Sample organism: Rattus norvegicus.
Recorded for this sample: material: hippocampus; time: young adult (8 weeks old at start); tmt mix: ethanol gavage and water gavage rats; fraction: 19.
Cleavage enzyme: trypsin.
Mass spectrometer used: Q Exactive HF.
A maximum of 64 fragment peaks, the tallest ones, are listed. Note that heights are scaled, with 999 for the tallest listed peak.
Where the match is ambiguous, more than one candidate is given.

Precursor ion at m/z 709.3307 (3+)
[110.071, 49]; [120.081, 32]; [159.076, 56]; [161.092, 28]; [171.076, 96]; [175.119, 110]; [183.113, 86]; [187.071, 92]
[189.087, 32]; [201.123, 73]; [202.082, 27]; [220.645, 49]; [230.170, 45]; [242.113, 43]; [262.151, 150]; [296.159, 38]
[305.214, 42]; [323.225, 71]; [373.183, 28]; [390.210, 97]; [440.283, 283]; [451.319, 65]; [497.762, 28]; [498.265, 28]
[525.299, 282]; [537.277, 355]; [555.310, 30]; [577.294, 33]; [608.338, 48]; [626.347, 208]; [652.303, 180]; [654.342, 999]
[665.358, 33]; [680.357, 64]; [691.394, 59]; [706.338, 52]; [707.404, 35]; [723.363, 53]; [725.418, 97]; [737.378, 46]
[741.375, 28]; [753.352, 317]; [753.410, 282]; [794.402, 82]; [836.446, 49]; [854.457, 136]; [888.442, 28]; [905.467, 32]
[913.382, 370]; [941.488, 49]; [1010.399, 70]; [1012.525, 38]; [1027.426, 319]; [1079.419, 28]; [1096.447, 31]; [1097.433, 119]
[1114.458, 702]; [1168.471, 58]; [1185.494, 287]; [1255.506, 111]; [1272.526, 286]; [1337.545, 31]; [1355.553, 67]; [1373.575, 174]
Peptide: (tmtpro)-YGEVTSASNC(cam)TDFQSR (confident)
Modified residues: a TMTpro tag on the N-terminus and carbamidomethylation on C10
Formula: C82[13C]7H137N23[15N]2O33S
Matched intensity: 86%
Backbone bonds with an ion: 14 of 15
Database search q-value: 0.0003
From protein: Serine--tRNA ligase, mitochondrial (Sars2, D3ZM09)
Annotated peaks:
mz,ion
120.081,imm. F
159.076,SA internal
161.092,TS-CO internal
171.076,TS-H2O internal
175.119,y1
183.113,VT-H2O internal
187.071,GE internal
189.087,TS internal
201.123,VT internal
202.082,SN internal
262.151,y2
305.214,tag ion
373.183,y3-NH3
390.210,y3
440.283,a1
525.299,b2
537.277,y4
626.347,a3
652.303,y5
654.342,b3
725.418,a4
753.352,y6
753.410,b4
836.446,b5-H2O
854.457,b5
913.382,y7
941.488,b6
1010.399,y8-NH3
1012.525,b7
1027.426,y8
1096.447,y9-H2O
1097.433,y9-NH3
1114.458,y9
1168.471,y10-NH3
1185.494,y10
1255.506,y11-NH3
1272.526,y11
1355.553,y12-H2O
1373.575,y12